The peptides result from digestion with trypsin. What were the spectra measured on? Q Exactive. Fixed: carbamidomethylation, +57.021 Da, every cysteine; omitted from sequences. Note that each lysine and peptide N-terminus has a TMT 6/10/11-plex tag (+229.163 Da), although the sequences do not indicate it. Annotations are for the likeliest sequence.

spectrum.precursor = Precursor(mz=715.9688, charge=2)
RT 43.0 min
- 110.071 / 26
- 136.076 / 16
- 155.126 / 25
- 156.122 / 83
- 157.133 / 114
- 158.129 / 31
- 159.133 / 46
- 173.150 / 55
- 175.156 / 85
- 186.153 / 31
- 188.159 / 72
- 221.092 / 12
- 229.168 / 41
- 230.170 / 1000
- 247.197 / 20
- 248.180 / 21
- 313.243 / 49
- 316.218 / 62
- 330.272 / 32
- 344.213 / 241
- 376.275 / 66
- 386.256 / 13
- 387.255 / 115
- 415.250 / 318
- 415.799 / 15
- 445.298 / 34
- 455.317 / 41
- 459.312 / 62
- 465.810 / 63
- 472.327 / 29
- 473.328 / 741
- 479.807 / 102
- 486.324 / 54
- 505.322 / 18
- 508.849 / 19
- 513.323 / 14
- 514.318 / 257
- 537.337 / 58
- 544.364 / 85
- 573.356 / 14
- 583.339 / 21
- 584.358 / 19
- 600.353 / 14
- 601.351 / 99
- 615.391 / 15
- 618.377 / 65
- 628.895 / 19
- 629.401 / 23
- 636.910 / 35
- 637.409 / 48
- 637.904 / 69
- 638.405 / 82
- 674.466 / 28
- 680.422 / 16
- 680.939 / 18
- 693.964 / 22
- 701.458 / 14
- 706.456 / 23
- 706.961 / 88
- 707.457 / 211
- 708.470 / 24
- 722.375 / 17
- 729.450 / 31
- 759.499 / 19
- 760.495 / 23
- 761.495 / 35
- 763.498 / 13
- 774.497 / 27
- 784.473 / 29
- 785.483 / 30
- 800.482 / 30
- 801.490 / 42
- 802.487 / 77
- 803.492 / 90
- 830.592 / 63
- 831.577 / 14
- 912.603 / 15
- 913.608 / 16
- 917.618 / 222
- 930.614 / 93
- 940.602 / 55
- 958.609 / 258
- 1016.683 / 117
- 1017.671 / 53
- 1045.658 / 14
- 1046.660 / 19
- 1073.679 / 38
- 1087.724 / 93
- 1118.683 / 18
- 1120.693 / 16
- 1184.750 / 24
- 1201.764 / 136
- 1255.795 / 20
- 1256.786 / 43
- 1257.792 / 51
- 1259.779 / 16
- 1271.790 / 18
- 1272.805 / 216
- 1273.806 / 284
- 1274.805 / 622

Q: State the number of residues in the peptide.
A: 7 amino acid residues.

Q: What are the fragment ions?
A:
* 376.275 = y1+ +K
* 473.328 = y2+ +P
* 830.592 = y3+ +K
* 917.618 = y4+ +S
* 459.312 = y4++
* 1016.683 = y5+ +V
* 508.849 = y5++
* 1087.724 = y6+ +A
* 544.364 = y6++
* 344.213 = b1+ +N
* 415.250 = b2+ +A
* 514.318 = b3+ +V
* 601.351 = b4+ +S
* 958.609 = b5+ +K
* 479.807 = b5++
* 455.317 = y2-H2O+
* 583.339 = b4-H2O+
* 940.602 = b5-H2O+
* 316.218 = a1+
* 387.255 = a2+
* 486.324 = a3+
* 573.356 = a4+
* 930.614 = a5+
* 706.961 = prec-H2O++
* 707.457 = prec-NH3++
* 445.298 = internal SK
* 230.170 = whole tag

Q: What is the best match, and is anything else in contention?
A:
#1 NAVSKPK [99%]

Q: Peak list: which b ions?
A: b1, b2, b3, b4 and b5.